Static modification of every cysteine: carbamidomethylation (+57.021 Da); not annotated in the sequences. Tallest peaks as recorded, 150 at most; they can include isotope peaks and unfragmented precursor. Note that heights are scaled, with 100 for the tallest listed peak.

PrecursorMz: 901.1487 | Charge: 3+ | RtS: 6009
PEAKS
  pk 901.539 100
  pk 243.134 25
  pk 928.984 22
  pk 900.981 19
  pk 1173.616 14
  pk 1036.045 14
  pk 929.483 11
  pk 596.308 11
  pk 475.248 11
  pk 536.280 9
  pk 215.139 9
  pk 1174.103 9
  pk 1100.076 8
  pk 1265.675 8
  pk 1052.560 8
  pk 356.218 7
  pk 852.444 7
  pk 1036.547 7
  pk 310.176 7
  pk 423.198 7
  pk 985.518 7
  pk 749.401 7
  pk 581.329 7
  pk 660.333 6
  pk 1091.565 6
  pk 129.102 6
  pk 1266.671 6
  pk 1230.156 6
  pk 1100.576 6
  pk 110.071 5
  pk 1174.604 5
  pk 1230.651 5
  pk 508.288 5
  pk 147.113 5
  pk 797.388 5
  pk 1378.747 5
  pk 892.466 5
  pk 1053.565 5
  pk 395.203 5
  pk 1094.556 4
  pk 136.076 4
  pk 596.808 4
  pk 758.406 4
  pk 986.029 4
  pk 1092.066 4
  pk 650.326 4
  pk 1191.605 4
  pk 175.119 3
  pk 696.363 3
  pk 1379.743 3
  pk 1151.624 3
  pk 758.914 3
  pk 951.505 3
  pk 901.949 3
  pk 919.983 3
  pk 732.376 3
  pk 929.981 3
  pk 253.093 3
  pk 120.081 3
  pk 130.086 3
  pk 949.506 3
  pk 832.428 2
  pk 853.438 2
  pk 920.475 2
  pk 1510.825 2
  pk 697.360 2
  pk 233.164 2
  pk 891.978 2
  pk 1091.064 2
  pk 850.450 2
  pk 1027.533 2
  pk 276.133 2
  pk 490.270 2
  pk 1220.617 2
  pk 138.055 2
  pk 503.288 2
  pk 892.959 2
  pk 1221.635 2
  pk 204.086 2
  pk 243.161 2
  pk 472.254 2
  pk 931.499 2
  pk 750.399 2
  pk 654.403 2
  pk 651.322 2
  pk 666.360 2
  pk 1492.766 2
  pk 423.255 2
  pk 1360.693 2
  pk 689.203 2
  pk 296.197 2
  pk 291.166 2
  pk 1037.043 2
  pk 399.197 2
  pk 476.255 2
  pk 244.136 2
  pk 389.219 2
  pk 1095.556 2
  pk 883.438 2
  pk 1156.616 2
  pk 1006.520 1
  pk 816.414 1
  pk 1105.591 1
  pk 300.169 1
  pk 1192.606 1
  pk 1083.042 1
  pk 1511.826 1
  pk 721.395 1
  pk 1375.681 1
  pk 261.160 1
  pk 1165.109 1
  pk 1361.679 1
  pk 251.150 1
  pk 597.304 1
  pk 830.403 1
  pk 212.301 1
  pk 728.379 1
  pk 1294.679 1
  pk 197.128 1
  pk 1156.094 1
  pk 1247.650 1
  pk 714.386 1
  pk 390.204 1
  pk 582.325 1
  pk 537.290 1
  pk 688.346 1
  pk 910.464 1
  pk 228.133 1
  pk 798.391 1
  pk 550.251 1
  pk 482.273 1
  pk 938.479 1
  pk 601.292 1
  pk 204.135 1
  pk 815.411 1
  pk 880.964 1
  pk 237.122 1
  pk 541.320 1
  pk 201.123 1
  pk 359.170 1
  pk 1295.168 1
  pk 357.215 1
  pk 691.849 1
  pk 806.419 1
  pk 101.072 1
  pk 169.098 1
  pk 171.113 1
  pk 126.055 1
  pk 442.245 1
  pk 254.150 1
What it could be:
* IEIFQTLPVREPSPPSIHGQPSSGK 99%
PTMs: none
Calculated monoisotopic mass: 2700.4235 Da
Error: +0.3 ppm
Explained intensity: 45%
Bond coverage: 17 of 24
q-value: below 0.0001
Protein: Neural cell adhesion molecule 2 (Ncam2, O35136)
Species: Mus musculus
Precursor neutral mass: 2700.424 Da
Order not fixed by the main ion series: P8-E11, P12-S13, P15-S16, G19-Q20, P21-S22
Peak annotations: [(147.113, "y1"), (204.135, "y2"), (291.166, "y3"), (475.248, "y5"), (660.333, "y7"), (797.388, "y8"), (399.197, "y8++"), (910.464, "y9"), (1094.556, "y11"), (1191.605, "y12"), (596.308, "y12++"), (1375.681, "y14"), (688.346, "y14++"), (928.984, "y18++"), (985.518, "y19++"), (1036.045, "y20++"), (1100.076, "y21++"), (1173.616, "y22++"), (1230.156, "y23++"), (1294.679, "y24++"), (243.134, "b2"), (356.218, "b3"), (503.288, "b4"), (1510.825, "b13"), (129.102, "y1-H2O"), (130.086, "y1-NH3"), (892.466, "y9-H2O"), (919.983, "y18-H2O++"), (1027.533, "y20-NH3++"), (1091.064, "y21-H2O++"), (1091.565, "y21-NH3++"), (1165.109, "y22-NH3++"), (1221.635, "y23-NH3++"), (714.386, "b6-H2O"), (1105.591, "b20-NH3++"), (215.139, "a2"), (197.128, "int(PV)"), (201.123, "int(SI)"), (233.164, "int(IF-CO)"), (251.150, "int(IH)"), (261.160, "int(IF)"), (276.133, "int(FQ)"), (389.219, "int(IFQ)"), (390.204, "int(EIF)"), (395.203, "int(SIHG)"), (482.273, "int(PVRE)"), (666.360, "int(PVREPS)"), (101.072, "imm. Q"), (110.071, "imm. H"), (120.081, "imm. F"), (244.136, "b2 iso1"), (476.255, "y5 iso1"), (596.808, "y12++ iso1"), (597.304, "y12++ iso2"), (798.391, "y8 iso1"), (929.483, "y18++ iso1"), (929.981, "y18++ iso2"), (1036.547, "y20++ iso1"), (1037.043, "y20++ iso2"), (1092.066, "y21-NH3++ iso1"), (1095.556, "y11 iso1"), (1100.576, "y21++ iso1"), (1192.606, "y12 iso1"), (1230.651, "y23++ iso1"), (1511.826, "b13 iso1")]

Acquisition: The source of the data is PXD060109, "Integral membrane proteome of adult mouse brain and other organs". The specimen is from Mus musculus. Experimental condition: genotype: wild type; material: forebrain; extract: integral membrane fraction (carbonate-extracted); time: adult. The sample was digested using trypsin.